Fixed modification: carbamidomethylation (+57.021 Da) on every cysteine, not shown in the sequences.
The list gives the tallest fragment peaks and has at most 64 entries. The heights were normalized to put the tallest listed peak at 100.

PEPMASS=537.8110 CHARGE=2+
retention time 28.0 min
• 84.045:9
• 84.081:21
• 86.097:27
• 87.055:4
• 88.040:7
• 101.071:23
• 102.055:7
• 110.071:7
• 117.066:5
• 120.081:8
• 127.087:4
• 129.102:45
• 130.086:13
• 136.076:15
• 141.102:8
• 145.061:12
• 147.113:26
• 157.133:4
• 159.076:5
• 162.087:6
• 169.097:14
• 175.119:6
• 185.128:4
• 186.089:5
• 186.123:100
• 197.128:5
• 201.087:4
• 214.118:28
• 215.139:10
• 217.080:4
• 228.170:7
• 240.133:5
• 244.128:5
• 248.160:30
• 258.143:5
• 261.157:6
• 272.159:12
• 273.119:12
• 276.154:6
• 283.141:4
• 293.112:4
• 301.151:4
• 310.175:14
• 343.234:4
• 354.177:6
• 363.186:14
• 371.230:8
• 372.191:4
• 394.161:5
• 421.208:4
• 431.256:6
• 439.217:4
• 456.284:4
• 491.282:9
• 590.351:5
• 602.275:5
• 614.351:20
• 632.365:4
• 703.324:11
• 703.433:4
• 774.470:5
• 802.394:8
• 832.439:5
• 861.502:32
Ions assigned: {"147.113": "y1", "248.160": "y2", "363.186": "y3", "491.282": "y4", "590.351": "y5", "703.433": "y6", "774.470": "y7", "861.502": "y8", "431.256": "y8^2+", "214.118": "b2", "301.151": "b3", "372.191": "b4", "129.102": "y1-18", "130.086": "y1-17", "283.141": "b3-18", "354.177": "b4-18", "87.055": "a1", "186.123": "a2", "157.133": "internal-AL-28", "159.076": "internal-SA", "185.128": "internal-AL", "217.080": "internal-DT", "228.170": "internal-VK", "240.133": "internal-VSA-18", "244.128": "internal-KD", "258.143": "internal-VSA", "272.159": "internal-SAL", "371.230": "internal-VSAL", "456.284": "internal-LVKD", "84.081": "imm K-17", "86.097": "imm L/I", "88.040": "imm D"}
Call: NVSALVKDTK (99%)
Modified residues: none | Molecular formula: C46H83N13O16 | Calculated mass: 1073.6081 Da | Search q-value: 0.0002 | Precursor neutral mass: 1073.607 Da

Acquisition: The proteins had been digested by trypsin. MS2 spectra: HCD, acquired on Q Exactive Plus.